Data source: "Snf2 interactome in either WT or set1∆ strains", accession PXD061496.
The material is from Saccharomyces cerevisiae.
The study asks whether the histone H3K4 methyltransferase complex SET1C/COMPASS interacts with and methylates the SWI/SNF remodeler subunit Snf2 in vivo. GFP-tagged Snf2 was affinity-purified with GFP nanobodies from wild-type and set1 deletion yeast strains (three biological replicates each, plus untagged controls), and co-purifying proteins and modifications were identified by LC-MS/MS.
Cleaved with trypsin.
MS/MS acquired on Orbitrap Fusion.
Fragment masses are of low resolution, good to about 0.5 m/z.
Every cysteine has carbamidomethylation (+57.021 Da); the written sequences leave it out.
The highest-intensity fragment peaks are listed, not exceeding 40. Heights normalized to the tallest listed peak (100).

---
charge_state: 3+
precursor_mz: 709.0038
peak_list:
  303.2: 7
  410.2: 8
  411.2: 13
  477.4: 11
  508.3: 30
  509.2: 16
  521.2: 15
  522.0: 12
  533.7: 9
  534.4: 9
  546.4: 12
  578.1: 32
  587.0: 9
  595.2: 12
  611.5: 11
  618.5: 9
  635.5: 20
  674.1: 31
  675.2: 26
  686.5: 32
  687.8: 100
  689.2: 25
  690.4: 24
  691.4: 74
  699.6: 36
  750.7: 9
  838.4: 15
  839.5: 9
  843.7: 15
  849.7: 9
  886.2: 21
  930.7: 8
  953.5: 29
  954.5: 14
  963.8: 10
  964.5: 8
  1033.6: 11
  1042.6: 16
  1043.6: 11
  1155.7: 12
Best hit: QALDLYHFALN[+0.9840]YENEAGR
Estimated confidence: high
Intensity explained: 31%; Backbone bonds with an ion: 7 of 17; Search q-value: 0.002; Observed mass: 2123.990 Da; Order not shown by the fragments: Q1-A2, L3-D4, L5-A9, Y12-E13, N14-E15, A16-R18
Assignments:
- 303.2: y3
- 546.4: y5
- 838.4: y7
- 953.5: y8
- 477.4: y8++
- 533.7: y9++
- 849.7: y14++
- 963.8: y16++
- 587.0: b10++
- 410.2: b4-H2O
- 411.2: b4-NH3
- 686.5: b6-H2O
- 578.1: b10-H2O++
- 635.5: b11-H2O++
- 839.5: y7 isotope
- 954.5: y8 isotope